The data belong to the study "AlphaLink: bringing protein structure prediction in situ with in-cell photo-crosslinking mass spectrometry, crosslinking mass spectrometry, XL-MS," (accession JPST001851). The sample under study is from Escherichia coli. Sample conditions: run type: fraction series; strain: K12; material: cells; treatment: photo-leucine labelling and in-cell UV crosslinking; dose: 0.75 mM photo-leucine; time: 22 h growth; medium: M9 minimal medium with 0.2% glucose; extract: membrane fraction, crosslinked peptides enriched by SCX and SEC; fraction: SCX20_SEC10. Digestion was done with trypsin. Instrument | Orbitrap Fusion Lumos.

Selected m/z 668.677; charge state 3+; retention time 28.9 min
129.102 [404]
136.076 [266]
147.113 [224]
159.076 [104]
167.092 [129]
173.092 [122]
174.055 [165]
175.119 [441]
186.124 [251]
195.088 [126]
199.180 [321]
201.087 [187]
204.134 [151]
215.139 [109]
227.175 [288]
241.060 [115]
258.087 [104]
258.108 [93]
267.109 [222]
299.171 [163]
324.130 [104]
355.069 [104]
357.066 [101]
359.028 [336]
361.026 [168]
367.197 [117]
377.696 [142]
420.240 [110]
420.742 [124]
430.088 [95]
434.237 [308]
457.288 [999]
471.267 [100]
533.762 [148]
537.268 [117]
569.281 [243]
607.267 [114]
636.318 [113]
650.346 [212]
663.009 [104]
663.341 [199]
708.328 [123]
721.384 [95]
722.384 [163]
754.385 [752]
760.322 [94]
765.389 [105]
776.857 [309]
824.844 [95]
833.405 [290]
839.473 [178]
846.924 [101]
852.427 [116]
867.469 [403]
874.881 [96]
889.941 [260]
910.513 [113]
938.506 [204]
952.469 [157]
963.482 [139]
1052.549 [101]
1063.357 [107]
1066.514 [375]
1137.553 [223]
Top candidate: NSRIPEGLAGGTEGKFNEK [highly likely, 90%]
Modified residues: none
Elemental formula: C85H138N26O30
Matched intensity: 36%
Source protein: Ferrienterobactin receptor (fepA, P05825)
Protein positions: 336-354
Order taken from the database: N1-I4, P5-G7, T12-E13, G14-K15, F16-E18
Peak labels: 147.11 (y1); 537.27 (y4); 722.38 (y6); 952.47 (y8); 1066.51 (y10); 533.76 (y10 2+); 1137.55 (y11); 569.28 (y11 2+); 471.27 (b4); 754.39 (b7); 377.70 (b7 2+); 867.47 (b8); 434.24 (b8 2+); 938.51 (b9); 1052.55 (b11); 129.10 (y1-H2O); 839.47 (a8); 910.51 (a9); 299.17 (GLAG internal)